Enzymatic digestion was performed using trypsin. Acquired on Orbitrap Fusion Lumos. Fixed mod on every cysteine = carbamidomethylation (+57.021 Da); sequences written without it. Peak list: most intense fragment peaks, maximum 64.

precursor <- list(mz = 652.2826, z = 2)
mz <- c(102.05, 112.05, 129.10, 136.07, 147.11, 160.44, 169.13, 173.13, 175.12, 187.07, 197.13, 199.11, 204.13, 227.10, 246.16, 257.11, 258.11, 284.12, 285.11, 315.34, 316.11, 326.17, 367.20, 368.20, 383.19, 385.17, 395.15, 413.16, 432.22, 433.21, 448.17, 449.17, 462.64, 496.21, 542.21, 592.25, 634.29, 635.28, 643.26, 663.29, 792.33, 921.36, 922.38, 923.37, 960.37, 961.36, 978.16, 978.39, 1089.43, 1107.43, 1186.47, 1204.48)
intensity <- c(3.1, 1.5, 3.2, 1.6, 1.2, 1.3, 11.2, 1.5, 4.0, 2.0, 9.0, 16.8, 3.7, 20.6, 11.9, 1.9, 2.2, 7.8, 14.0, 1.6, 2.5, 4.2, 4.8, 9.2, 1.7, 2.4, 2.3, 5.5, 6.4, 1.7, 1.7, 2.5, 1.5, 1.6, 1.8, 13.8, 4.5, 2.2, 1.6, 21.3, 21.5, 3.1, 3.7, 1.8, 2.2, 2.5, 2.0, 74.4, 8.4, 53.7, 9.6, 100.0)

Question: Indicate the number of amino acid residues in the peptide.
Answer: Number of residues: 12.

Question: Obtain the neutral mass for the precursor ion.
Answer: That works out to 1302.551 Da: (m/z − 1.00728) × 2.

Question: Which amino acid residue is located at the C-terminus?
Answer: R, that is, arginine.

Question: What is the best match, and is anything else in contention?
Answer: VPEGEEACGEAR (99%)

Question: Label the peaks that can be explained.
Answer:
| m/z | ion |
|---|---|
| 1204.48 | y11 |
| 978.39 | y9 |
| 1107.43 | y10 |
| 792.33 | y7 |
| 663.29 | y6 |
| 227.10 | int(PE) |
| 199.11 | int(PE-CO) |
| 592.25 | y5 |
| 246.16 | y2 |
| 169.13 | a2 |
| 1186.47 | y11-H2O |
| 197.13 | b2 |
| 1089.43 | y10-H2O |
| 284.12 | int(PEG) |
| 432.22 | y4 |
| 413.16 | int(PEGE) |
| 326.17 | b3 |
| 175.12 | y1 |
| 921.36 | y8 |
| 102.05 | immonium E |
| 316.11 | int(EGE) |
| 961.36 | y9-NH3 |
| 960.37 | y9-H2O |
| 187.07 | int(EG) |
| 542.21 | int(PEGEE) |
| 383.19 | b4 |